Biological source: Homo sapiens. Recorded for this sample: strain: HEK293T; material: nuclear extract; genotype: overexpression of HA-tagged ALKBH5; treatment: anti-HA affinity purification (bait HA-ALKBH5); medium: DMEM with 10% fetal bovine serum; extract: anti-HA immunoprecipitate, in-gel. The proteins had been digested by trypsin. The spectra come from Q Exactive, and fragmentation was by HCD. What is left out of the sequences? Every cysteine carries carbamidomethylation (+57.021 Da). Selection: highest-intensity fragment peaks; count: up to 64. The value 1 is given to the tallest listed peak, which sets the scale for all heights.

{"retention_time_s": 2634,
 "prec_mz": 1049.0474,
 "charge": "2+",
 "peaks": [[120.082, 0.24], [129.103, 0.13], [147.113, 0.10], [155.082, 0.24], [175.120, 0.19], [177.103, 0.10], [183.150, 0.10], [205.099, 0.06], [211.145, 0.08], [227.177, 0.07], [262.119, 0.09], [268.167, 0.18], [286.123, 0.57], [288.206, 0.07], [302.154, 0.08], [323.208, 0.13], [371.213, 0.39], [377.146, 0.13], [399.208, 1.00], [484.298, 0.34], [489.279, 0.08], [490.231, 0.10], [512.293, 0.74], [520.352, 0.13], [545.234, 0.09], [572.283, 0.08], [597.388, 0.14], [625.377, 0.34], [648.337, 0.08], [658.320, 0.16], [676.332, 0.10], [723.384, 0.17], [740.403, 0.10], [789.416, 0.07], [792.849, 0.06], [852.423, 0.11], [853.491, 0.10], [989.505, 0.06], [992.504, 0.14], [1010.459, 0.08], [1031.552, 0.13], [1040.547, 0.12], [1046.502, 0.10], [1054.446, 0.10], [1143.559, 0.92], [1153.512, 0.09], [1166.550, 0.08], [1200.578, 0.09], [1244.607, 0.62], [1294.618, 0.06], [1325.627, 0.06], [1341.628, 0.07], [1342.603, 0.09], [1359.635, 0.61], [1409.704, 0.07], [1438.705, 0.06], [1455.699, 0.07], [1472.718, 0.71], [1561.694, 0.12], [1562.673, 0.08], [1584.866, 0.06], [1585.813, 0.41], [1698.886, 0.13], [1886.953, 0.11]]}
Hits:
  IPGMLIIDTPGHESFSNLR: 99%
PTMs: none; Chemical formula: C93H149N25O28S; Calculated monoisotopic mass: 2096.0725 Da; Precursor error: +3.7 ppm; Explained intensity: 75%; Stretches of unproven order: G11-H12, S14-F15, S16-N17
Fragment matches: y1+ 175.120 | y2+ 288.206 | y4+ 489.279 | y6+ 723.384 | y7+ 852.423 | y9+ 1046.502 | y10+ 1143.559 | y10++ 572.283 | y11+ 1244.607 | y12+ 1359.635 | y13+ 1472.718 | y14+ 1585.813 | y15+ 1698.886 | y17+ 1886.953 | y18++ 992.504 | b2+ 211.145 | b3+ 268.167 | b4+ 399.208 | b5+ 512.293 | b6+ 625.377 | b8+ 853.491 | y12-H2O+ 1341.628 | y12-NH3+ 1342.603 | y13-NH3+ 1455.699 | a2+ 183.150 | a4+ 371.213 | a5+ 484.298 | internal PG 155.082 | internal LI 227.177 | internal PGM 286.123 | internal GML 302.154 | immonium F 120.082